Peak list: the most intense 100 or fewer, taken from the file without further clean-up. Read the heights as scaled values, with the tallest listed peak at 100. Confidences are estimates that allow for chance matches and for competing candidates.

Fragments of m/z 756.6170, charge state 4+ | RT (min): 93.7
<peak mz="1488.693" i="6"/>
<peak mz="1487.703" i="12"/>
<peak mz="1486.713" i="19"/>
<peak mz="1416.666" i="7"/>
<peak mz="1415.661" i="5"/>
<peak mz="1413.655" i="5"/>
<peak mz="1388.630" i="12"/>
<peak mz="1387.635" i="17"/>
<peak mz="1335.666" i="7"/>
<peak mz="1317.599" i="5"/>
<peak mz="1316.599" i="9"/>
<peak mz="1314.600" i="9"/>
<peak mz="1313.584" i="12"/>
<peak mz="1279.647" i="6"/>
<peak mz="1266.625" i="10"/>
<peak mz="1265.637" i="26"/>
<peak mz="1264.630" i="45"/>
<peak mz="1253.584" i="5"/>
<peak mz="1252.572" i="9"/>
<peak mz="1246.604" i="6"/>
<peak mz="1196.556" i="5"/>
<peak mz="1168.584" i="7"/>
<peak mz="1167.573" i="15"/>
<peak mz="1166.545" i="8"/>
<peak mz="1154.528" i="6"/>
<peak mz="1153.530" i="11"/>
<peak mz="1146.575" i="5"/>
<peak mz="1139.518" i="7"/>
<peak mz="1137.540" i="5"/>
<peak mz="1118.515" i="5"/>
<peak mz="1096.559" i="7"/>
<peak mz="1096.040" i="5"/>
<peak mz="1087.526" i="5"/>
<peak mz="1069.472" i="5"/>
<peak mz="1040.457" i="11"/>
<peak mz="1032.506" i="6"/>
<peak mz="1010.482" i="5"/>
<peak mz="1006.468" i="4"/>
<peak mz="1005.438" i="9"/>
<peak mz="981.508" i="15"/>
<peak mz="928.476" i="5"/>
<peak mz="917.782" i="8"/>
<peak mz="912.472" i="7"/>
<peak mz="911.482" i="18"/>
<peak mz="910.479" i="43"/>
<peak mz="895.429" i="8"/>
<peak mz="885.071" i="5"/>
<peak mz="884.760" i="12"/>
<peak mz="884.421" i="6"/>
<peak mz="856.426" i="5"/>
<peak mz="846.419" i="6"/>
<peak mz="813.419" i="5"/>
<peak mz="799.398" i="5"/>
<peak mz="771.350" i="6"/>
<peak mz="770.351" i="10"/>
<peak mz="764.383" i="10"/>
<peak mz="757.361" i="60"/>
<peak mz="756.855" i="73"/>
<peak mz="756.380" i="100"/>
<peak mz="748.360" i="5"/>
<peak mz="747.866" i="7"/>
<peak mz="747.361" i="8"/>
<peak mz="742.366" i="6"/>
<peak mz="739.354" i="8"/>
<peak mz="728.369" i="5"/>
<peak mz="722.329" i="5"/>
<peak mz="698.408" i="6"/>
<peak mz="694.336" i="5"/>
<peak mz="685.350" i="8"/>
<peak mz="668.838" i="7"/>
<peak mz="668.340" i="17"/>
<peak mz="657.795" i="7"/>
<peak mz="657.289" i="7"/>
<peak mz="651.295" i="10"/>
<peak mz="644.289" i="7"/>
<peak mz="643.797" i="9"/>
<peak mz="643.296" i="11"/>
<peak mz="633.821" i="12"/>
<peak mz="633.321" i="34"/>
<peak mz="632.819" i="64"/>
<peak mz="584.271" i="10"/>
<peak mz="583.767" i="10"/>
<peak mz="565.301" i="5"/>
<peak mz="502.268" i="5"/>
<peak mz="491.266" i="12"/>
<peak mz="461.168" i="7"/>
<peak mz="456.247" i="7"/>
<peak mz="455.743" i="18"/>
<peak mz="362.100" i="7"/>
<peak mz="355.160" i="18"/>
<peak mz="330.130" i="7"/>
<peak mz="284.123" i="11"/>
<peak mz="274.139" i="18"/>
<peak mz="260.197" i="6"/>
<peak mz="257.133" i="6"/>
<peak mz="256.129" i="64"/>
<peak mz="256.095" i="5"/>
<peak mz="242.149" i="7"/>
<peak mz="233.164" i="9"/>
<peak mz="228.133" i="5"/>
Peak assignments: 260.197: y2 +IK, 698.408: y6, 813.419: y7 +D, 910.479: y8 +P, 455.743: y8²⁺, 981.508: y9 +A, 491.266: y9²⁺, 1167.573: y11 +GE, 1264.630: y12 +P, 632.819: y12²⁺, 1335.666: y13 +A, 668.340: y13²⁺, 1096.040: y20²⁺, 884.421: y24³⁺, 274.139: b3 +SSV, 1246.604: y12-H2O, 1087.526: y20-NH3²⁺, 1416.666: y26-NH3²⁺, 256.129: b3-H2O, 228.133: internal-VQ, 284.123: internal-PGE, 330.130: internal-VDD, 355.160: internal-APGE, 362.100: internal-DDM, 461.168: internal-VDDM, 651.295: internal-PDHCVV, 257.133: b3-H2O isotope, 456.247: y8²⁺ isotope, 633.321: y12²⁺ isotope, 633.821: y12²⁺ 2nd isotope, 668.838: y13²⁺ isotope, 884.760: y24³⁺ isotope, 911.482: y8 isotope, 1168.584: y11 isotope, 1265.637: y12 isotope
Sequence: SSVVDDMVQSNHILYAPGEAPDHCVVIK, probability 0.90
Chemical formula: C131H207N35O43S2 | Calculated monoisotopic mass: 3022.4528 Da | Error: -4.6 ppm | Explained intensity: 44% | Order not fixed by the main ion series: S1-V3, D5-V8, Q9-Y15, G18-E19, H23-V26, I27-K28

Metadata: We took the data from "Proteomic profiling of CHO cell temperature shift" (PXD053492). The sample was taken from Cricetulus griseus. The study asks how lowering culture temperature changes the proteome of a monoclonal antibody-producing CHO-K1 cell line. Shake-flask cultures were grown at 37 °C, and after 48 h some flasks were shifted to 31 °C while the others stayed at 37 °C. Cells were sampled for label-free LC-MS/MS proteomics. Sample details: strain: CHO-K1 (monoclonal antibody producing); material: cells; medium: SFM-II; treatment: 37 °C (no shift). The peptides come from proteins digested with trypsin. Spectra were recorded on Orbitrap Eclipse using HCD fragmentation.